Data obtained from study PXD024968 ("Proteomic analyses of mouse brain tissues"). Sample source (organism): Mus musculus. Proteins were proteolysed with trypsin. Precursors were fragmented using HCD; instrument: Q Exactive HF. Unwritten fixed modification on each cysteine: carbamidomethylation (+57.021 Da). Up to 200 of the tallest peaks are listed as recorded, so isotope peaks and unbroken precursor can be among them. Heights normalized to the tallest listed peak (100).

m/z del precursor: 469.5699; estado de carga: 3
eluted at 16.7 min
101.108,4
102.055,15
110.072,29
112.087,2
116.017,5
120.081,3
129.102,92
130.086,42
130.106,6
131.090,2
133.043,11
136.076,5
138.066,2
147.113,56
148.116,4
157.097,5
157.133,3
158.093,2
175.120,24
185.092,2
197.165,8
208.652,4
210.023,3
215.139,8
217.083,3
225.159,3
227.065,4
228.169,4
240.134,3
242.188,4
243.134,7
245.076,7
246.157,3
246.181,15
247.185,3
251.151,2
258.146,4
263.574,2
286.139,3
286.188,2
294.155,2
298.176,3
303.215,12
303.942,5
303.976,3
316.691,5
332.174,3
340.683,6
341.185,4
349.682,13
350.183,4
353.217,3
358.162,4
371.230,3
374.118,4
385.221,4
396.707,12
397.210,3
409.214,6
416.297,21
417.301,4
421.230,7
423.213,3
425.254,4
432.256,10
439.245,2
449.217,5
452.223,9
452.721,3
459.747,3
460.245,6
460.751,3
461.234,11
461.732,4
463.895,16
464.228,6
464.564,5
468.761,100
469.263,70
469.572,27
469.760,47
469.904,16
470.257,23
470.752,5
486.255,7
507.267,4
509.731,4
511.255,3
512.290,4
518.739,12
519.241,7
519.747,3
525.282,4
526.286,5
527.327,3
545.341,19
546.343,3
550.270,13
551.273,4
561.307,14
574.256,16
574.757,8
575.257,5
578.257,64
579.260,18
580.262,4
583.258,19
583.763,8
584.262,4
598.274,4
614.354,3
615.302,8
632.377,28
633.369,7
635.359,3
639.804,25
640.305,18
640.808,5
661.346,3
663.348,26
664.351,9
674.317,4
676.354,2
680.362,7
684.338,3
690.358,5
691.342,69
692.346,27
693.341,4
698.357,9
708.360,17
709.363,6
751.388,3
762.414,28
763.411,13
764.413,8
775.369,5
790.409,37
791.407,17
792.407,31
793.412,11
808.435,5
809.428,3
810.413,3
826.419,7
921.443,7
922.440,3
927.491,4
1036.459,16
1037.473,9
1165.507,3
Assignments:
y1 +R: 175.120
y2 +K: 303.215
y3 +L: 416.297
y3++: 208.652
y4 +E: 545.341
y5 +S: 632.377
y5++: 316.691
y6 +C: 792.407
y6++: 396.707
y7 +E: 921.443
y7++: 461.234
y8 +D: 1036.459
y8++: 518.739
y9 +E: 1165.507
y9++: 583.258
y10++ +L: 639.804
b2 +KL: 242.188
b3 +E: 371.230
b4 +D: 486.255
b5 +E: 615.302
y1-NH3: 158.093
y2-NH3: 286.188
y4-H2O: 527.327
y5-H2O: 614.354
y6-NH3: 775.369
y7-H2O++: 452.223
y8-H2O++: 509.731
y9-H2O++: 574.256
b2-NH3: 225.159
b3-H2O: 353.217
b5-NH3: 598.274
a1: 101.108
p-NH3+++: 463.895
p+++: 469.572
int(LED): 358.162
int(EDE): 374.118
imm(E): 102.055
imm(R-NH3): 112.087
imm(C(cam)): 133.043
y6++ iso1: 397.210
y3 iso1: 417.301
y7-H2O++ iso1: 452.721
y7++ iso1: 461.732
p-NH3+++ iso1: 464.228
p-NH3+++ iso2: 464.564
p+++ iso1: 469.904
y8++ iso1: 519.241
y8++ iso2: 519.747
y4 iso1: 546.343
y9-H2O++ iso1: 574.757
y9-H2O++ iso2: 575.257
y9++ iso1: 583.763
y9++ iso2: 584.262
y10++ iso1: 640.305
y10++ iso2: 640.808
y6 iso1: 793.412
y7 iso1: 922.440
Potential peptides:
1. KLEDECSELKR (near certain)
Theoretical neutral mass: 1405.6871 Da
Precursor mass error: +0.5 ppm
Matched intensity: 31%
Protein: Myosin-7 (Myh7, Q91Z83)
Location: 942-952
Organism: Mus musculus
Probable co-eluting peptide: LRDWHHEVSAR (3+, m/z 469.24): y2 246.157, b3 385.221, y4 432.256, y6 698.357, b5 708.360